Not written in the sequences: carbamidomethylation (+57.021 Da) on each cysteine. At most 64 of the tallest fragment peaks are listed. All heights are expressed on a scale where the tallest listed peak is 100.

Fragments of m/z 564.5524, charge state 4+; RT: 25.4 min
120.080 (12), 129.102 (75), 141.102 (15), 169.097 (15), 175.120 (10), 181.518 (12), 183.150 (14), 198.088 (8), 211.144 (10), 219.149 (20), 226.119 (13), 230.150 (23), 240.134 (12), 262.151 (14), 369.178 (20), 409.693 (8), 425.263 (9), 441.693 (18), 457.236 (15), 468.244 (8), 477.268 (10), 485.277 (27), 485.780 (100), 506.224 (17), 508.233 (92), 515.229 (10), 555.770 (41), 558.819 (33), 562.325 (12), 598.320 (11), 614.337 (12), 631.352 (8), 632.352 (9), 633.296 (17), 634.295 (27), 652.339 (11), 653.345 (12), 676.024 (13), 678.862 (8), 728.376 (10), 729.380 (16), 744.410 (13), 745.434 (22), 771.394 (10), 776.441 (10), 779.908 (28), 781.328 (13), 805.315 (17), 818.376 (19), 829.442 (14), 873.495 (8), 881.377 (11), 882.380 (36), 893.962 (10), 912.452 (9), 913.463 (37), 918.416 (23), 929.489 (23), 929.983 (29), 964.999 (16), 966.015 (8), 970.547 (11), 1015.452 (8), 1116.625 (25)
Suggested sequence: TKPAAEVANQEPDKTLHLHR
P(correct): 99%
Other candidates: none found
Modifications: none; Elemental formula: C97H159N31O31; Calculated mass: 2254.1818 Da; Explained intensity: 27%; Source protein: FHA domain-containing protein (TGME49_201790, S8F3D9); Taxon: Toxoplasma gondii; Order not fixed by the main ion series: T1-K2, A8-E11, P12-K14, T15-L16, L18-H19
Ion assignments: y1 = 175.120, b2 = 230.150, int(PAA) = 240.134, int(PAAE) = 369.178, y3 = 425.263, int(PAAEV) = 468.244, y9 2+ = 558.819, y4 = 562.325, b6 = 598.320, y10-H2O 2+ = 614.337, y18 3+ = 676.024, y11-NH3 2+ = 678.862, y13-NH3 2+ = 771.394, y6 = 776.441, y13 2+ = 779.908, y14 2+ = 829.442, y15 2+ = 893.962, y16 2+ = 929.489, y16 2+ iso1 = 929.983, y17 2+ = 964.999, y9 = 1116.625

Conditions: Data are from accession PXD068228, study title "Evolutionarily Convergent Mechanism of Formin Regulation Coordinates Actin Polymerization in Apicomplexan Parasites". Origin (species): Toxoplasma gondii ME49. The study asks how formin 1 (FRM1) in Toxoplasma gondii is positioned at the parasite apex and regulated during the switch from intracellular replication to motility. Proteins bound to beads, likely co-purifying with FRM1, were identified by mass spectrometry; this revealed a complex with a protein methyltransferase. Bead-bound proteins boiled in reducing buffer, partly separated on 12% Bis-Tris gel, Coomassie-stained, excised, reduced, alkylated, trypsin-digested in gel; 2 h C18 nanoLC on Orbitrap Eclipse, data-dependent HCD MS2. Recorded for this sample: strain: ME49; extract: in-gel tryptic digest. Cleaved with trypsin. What were the spectra measured on? Orbitrap Eclipse.